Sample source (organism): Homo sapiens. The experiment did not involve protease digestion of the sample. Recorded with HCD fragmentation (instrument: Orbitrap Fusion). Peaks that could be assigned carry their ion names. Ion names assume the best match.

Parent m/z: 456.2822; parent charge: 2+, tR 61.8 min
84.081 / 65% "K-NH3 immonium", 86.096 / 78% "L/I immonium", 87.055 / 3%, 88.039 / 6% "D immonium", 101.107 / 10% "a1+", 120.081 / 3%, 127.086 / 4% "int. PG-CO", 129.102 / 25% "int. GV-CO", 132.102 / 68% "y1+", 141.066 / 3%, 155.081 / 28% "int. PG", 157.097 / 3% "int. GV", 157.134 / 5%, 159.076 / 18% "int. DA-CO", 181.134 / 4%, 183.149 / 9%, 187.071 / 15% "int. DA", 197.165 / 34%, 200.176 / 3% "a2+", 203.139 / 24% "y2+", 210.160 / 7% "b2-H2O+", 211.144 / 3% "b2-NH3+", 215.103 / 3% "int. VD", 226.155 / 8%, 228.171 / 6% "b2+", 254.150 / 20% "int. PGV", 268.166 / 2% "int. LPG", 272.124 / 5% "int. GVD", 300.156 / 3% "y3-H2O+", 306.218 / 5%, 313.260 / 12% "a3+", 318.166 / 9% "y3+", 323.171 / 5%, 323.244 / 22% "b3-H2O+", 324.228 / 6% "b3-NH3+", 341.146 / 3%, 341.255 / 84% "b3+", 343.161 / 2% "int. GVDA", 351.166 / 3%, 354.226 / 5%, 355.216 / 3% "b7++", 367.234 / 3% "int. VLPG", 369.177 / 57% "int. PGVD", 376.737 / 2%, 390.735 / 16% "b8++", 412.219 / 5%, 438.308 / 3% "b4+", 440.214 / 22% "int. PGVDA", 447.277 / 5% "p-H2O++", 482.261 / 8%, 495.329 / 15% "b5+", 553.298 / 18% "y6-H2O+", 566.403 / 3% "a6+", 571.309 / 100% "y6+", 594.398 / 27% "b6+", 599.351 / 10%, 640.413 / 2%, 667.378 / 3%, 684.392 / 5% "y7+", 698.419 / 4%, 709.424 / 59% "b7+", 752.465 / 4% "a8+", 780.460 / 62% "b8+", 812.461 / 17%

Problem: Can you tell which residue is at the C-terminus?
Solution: Residue: leucine or isoleucine (L/I).

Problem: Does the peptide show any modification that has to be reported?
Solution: None.

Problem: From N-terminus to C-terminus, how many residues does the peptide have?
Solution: It contains 9 residues.

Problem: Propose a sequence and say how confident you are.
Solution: KVLPGVDAL 99%

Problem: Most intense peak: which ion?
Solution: The ion y6+ accounts for m/z 571.309: the last 6 residues (PGVDAL), charge 1+.